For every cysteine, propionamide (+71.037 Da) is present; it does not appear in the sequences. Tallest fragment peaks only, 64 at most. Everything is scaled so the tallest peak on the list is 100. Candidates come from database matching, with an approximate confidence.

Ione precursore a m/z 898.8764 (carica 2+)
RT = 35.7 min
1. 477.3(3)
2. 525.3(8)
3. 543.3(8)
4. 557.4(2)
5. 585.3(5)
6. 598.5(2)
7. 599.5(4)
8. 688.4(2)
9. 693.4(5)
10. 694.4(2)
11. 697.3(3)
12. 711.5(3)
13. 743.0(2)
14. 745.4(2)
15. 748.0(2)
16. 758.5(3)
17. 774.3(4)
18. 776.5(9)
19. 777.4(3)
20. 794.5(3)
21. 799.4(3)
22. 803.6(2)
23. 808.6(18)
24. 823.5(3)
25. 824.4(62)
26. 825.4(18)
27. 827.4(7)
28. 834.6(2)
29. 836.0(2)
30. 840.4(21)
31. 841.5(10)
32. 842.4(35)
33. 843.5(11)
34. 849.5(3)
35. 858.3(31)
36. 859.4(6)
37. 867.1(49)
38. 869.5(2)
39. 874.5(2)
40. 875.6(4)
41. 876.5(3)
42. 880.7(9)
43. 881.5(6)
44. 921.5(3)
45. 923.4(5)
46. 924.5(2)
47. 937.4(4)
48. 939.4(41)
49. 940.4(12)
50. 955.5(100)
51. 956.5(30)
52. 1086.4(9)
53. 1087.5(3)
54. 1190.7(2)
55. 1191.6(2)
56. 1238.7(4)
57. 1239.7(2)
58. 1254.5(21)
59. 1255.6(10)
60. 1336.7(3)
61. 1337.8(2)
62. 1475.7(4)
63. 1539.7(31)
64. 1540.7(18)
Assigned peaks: 858.3 (y9), 955.5 (y10), 1086.4 (y11), 1254.5 (y13), 1539.7 (y16), 834.6 (y17^2), 543.3 (b5), 711.5 (b7), 842.4 (b8), 939.4 (b9), 808.6 (b17^2), 840.4 (y9-H2O), 937.4 (y10-H2O), 525.3 (b5-H2O), 693.4 (b7-H2O), 824.4 (b8-H2O), 921.5 (b9-H2O), 1190.7 (b13-NH3), 1336.7 (b14-H2O), 841.5 (y9-H2O M+1), 843.5 (b8 M+1), 859.4 (y9 M+1), 940.4 (b9 M+1), 956.5 (y10 M+1), 1087.5 (y11 M+1), 1191.6 (b13-NH3 M+1), 1255.6 (y13 M+1), 1337.8 (b14-H2O M+1), 1540.7 (y16 M+1)
Best candidate: EKPGMPAMPPGGGM(+15.99)GGM(+15.99)Y
How sure: low
Alternative assignments: EKPGMPAM(+15.99)PPGGGMGGM(+15.99)Y (very low); EKPGMPAM(+15.99)PPGGGM(+15.99)GGMY (very low)
Observed mass: 1795.738 Da

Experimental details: Recorded for this sample: run type: fraction series; organism: Methanosaeta and Candidatus Velamenicoccus archaeovorus (enrichment culture); material: cells; medium: methanogenic medium with limonene as carbon source; extract: 10 000 S pellet (10kS cells); fraction: gel slice 04. The enzyme used for digestion was trypsin. Instrument used: LTQ Orbitrap Velos. Fragmentation used: CID. Fragment m/z values are accurate only to about 0.5.